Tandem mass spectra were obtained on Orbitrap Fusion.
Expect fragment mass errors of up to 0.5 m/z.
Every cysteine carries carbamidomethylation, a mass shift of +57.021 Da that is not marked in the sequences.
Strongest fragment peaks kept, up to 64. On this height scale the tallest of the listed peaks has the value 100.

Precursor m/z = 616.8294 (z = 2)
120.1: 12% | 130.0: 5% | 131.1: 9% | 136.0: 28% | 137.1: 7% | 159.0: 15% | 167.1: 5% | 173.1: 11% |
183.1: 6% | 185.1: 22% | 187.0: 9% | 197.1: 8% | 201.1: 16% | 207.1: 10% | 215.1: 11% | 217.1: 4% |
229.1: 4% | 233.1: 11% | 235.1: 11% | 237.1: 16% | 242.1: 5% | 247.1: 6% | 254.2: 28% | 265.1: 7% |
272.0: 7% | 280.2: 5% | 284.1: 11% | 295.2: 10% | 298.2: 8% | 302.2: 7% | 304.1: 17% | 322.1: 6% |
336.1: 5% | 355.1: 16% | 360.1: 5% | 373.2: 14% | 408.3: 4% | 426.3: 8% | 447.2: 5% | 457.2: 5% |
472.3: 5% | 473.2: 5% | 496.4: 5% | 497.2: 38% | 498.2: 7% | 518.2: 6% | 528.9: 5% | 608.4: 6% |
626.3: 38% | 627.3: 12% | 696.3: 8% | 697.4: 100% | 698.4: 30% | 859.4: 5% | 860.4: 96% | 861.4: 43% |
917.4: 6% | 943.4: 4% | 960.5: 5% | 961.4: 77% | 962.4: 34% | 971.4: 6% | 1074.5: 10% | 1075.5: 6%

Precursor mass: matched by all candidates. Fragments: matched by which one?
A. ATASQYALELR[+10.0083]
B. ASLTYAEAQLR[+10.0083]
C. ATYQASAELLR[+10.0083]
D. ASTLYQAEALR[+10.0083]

B = ASLTYAEAQLR[+10.0083]. b and y ions matched to peaks: 3 for A, 12 for B, 5 for C and 8 for D.

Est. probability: 99%
Peak labels: 185.1 [y1]; 298.2 [y2]; 426.3 [y3]; 497.2 [y4]; 626.3 [y5]; 697.4 [y6]; 860.4 [y7]; 961.4 [y8]; 1074.5 [y9]; 159.0 [b2]; 272.0 [b3]; 373.2 [b4]; 167.1 [y1-H2O]; 280.2 [y2-H2O]; 408.3 [y3-H2O]; 943.4 [y8-H2O]; 254.2 [b3-H2O]; 355.1 [b4-H2O]; 518.2 [b5-H2O]; 917.4 [b9-H2O]; 131.1 [a2]; 136.0 [Imm-Y]; 498.2 [y4 M+1]; 627.3 [y5 M+1]; 698.4 [y6 M+1]; 861.4 [y7 M+1]; 962.4 [y8 M+1]; 1075.5 [y9 M+1]